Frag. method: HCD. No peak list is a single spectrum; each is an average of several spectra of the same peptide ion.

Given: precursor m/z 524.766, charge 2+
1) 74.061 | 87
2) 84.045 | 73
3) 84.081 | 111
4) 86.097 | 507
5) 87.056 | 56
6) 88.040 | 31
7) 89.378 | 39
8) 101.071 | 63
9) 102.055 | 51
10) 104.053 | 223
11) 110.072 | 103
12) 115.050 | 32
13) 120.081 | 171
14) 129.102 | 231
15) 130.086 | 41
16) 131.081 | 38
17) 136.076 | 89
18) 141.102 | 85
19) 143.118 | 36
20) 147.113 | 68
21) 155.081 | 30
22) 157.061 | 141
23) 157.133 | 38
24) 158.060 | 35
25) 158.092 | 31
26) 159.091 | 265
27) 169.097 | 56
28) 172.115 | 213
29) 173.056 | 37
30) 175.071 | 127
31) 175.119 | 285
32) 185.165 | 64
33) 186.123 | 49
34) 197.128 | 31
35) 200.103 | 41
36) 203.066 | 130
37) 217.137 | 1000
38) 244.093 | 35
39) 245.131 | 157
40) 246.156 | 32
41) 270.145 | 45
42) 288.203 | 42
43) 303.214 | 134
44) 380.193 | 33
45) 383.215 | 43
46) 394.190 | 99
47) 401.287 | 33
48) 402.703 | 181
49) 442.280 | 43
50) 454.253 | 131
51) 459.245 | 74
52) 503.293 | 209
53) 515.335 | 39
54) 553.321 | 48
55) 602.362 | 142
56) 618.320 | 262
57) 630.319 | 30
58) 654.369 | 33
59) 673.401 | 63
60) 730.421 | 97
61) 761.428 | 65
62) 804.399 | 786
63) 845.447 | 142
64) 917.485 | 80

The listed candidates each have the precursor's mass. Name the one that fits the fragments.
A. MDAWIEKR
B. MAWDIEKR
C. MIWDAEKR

C

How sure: confident, 99%
Matched peaks: 217.137: a2, 804.399: y6, 86.097: immonium L/I, 175.119: y1, 159.091: immonium W, 618.320: y5, 104.053: immonium M, 503.293: y4, 402.703: y6^2, 245.131: b2, 303.214: y2, 84.081: immonium K-NH3, 394.190: y6-NH3^2, 917.485: y7, 459.245: y7^2, 84.045: immonium E-H2O, 102.055: immonium E, 158.092: y1-NH3, 88.040: immonium D